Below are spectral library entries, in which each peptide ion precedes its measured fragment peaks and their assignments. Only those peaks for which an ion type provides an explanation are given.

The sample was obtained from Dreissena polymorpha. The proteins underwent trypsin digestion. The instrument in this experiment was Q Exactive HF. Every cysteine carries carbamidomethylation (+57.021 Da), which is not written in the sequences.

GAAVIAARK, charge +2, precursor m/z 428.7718
* m/z 72.081; ab 42; ion immonium V
* m/z 84.081; ab 32; ion immonium K-NH3
* m/z 86.097; ab 31; ion immonium L/I
* m/z 101.071; ab 25; ion a(2)
* m/z 129.066; ab 43; ion b(2)
* m/z 129.102; ab 43; ion y(1)-H2O
* m/z 130.086; ab 5; ion y(1)-NH3
* m/z 143.081; ab 3; ion internal-AA
* m/z 143.118; ab 22; ion internal-AV-CO
* m/z 147.113; ab 9; ion y(1)
* m/z 171.112; ab 12; ion internal-AV
* m/z 200.103; ab 86; ion b(3)
* m/z 271.177; ab 25; ion y(5)-NH3 2+
* m/z 279.689; ab 13; ion y(5) 2+
* m/z 299.172; ab 15; ion b(4)
* m/z 329.224; ab 4; ion y(6) 2+
* m/z 364.742; ab 4; ion y(7) 2+
* m/z 374.251; ab 14; ion y(3)
* m/z 445.287; ab 69; ion y(4)
* m/z 558.372; ab 100; ion y(5)
* m/z 657.444; ab 18; ion y(6)
Conf.: 99%

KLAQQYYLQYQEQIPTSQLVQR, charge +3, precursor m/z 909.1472
* m/z 240.097; ab 4; ion internal-QE-H2O
* m/z 242.149; ab 2; ion internal-LQ
* m/z 258.108; ab 6; ion internal-QE
* m/z 292.129; ab 10; ion internal-QY
* m/z 303.176; ab 2; ion y(2)
* m/z 368.152; ab 1; ion internal-QEQ-H2O
* m/z 386.164; ab 4; ion internal-QEQ
* m/z 402.244; ab 2; ion y(3)
* m/z 403.160; ab 2; ion internal-YQE-H2O
* m/z 405.210; ab 1; ion internal-YLQ
* m/z 414.198; ab 4; ion internal-PTSQ
* m/z 420.185; ab 1; ion internal-QQY
* m/z 421.174; ab 2; ion internal-YQE
* m/z 455.192; ab 1; ion internal-QYY
* m/z 464.766; ab 7; ion y(8) 2+
* m/z 515.330; ab 3; ion y(4)
* m/z 527.282; ab 2; ion internal-PTSQL
* m/z 549.228; ab 2; ion internal-QYQE
* m/z 569.335; ab 2; ion b(5)
* m/z 643.381; ab 2; ion y(5)
* m/z 650.336; ab 1; ion b(10) 2+
* m/z 714.367; ab 1; ion b(11) 2+
* m/z 715.387; ab 1; ion b(6)-NH3
* m/z 730.424; ab 7; ion y(6)
* m/z 732.403; ab 5; ion b(6)
* m/z 778.879; ab 1; ion b(12) 2+
* m/z 779.388; ab 2; ion b(12) 2+ M+1
* m/z 831.466; ab 6; ion y(7)
* m/z 895.464; ab 8; ion b(7)
* m/z 928.521; ab 100; ion y(8)
* m/z 1008.549; ab 8; ion b(8)
* m/z 1041.602; ab 9; ion y(9)
* m/z 1136.608; ab 15; ion b(9)
* m/z 1169.654; ab 5; ion y(10)
* m/z 1282.661; ab 2; ion b(10)-NH3
* m/z 1298.711; ab 6; ion y(11)
* m/z 1299.677; ab 8; ion b(10)
* m/z 1410.709; ab 1; ion b(11)-NH3
* m/z 1426.747; ab 2; ion y(12)
* m/z 1427.728; ab 4; ion b(11)
* m/z 1556.774; ab 4; ion b(12)
* m/z 1684.850; ab 2; ion b(13)
Conf.: 99%

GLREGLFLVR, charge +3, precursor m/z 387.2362
* m/z 86.097; ab 61; ion immonium L/I
* m/z 112.087; ab 3; ion immonium R-NH3
* m/z 120.081; ab 100; ion immonium F
* m/z 143.118; ab 14; ion a(2)
* m/z 158.092; ab 6; ion y(1)-NH3
* m/z 175.118; ab 45; ion y(1)
* m/z 185.166; ab 12; ion internal-LV-CO
* m/z 213.160; ab 3; ion internal-LV
* m/z 233.166; ab 14; ion internal-LF-CO
* m/z 257.161; ab 13; ion y(2)-NH3
* m/z 261.159; ab 4; ion internal-LF
* m/z 267.675; ab 3; ion y(4) 2+
* m/z 274.187; ab 47; ion y(2)
* m/z 327.214; ab 4; ion b(3)
* m/z 343.172; ab 3; ion internal-REG
* m/z 428.261; ab 2; ion a(4)
* m/z 456.257; ab 4; ion b(4)
* m/z 485.282; ab 9; ion a(5)
* m/z 495.296; ab 7; ion y(8) 2+
* m/z 513.280; ab 25; ion b(5)
* m/z 534.339; ab 38; ion y(4)
* m/z 598.368; ab 36; ion a(6)
* m/z 626.361; ab 29; ion b(6)
* m/z 745.439; ab 6; ion a(7)
* m/z 773.425; ab 4; ion b(7)
Conf.: 99%